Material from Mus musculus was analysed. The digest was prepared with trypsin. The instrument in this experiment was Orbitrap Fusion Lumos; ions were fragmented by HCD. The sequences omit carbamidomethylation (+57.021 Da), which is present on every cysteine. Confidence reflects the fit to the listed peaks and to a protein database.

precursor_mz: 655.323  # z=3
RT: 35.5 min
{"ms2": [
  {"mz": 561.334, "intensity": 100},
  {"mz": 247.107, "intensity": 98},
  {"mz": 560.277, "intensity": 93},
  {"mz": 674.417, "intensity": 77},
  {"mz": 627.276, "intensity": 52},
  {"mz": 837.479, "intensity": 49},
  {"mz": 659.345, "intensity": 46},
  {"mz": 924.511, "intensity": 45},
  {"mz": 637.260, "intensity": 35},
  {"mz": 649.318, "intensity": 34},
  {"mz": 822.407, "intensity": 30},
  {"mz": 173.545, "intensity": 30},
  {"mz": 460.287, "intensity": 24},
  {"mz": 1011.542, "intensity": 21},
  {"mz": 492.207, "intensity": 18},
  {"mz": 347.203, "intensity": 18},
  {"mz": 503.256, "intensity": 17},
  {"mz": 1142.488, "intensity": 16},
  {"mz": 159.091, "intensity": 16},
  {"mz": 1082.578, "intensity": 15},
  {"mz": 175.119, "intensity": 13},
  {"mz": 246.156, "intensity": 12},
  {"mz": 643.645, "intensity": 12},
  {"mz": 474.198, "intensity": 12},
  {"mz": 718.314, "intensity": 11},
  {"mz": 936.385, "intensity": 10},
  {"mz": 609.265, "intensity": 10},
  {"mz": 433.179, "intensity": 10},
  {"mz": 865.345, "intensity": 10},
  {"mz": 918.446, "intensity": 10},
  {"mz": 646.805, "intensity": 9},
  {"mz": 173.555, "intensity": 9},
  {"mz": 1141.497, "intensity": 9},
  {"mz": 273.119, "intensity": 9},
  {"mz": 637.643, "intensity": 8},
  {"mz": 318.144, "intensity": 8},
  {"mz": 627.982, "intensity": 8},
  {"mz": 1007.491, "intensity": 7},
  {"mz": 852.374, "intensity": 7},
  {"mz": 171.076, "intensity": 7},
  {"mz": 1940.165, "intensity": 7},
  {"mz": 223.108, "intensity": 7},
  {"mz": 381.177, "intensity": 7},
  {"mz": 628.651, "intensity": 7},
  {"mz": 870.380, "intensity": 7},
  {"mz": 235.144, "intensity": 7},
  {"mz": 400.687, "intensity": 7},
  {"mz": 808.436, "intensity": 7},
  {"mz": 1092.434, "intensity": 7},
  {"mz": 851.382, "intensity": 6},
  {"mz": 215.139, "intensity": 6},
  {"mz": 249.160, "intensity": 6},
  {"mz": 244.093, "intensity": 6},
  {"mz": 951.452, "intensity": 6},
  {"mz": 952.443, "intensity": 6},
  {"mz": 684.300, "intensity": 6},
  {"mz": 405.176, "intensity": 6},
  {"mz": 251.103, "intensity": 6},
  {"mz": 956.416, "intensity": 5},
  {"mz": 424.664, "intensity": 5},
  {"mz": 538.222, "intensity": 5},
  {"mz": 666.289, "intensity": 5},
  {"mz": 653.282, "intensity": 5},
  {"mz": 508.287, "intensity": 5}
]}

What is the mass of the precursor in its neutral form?
1962.947 Da. Working: subtract the proton mass 1.00728 from the m/z, then multiply by 3.

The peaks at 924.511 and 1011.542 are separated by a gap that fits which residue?
The observed gap, 87.031, agrees with the residue mass of serine (S), 87.032.

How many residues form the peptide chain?
Peptide length = 17 residues.

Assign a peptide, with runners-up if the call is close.
QSNNKYM(ox)ASSYLTLTAR
Confidence in the match: 99%

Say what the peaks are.
ion	m/z
y1	175.119
y2	246.156
y3	347.203
y4	460.287
y5	561.334
y6	674.417
y7	837.479
y8	924.511
y9	1011.542
y10	1082.578
y16 2+	918.446
b6-NH3	718.314
b7-NH3	865.345
b7-NH3 2+	433.179
b8-NH3	936.385
b11-NH3 2+	637.260
b15-NH3 2+	851.382
precursor-H2O 3+	649.318
internal LT	215.139
internal SY-CO	223.108
internal SY	251.103

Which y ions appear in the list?
y1, y2, y3, y4, y5, y6, y7, y8, y9, y10 and y16.

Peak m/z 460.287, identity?
The peak at m/z 460.287 belongs to y4, i.e. the last 4 residues (LTAR), charge 1+.

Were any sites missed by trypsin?
1, C-terminal to K5.

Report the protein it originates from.
Ig lambda-1 chain C region (P01843), residues 60 to 76 (other genes whose proteins hold it: 4).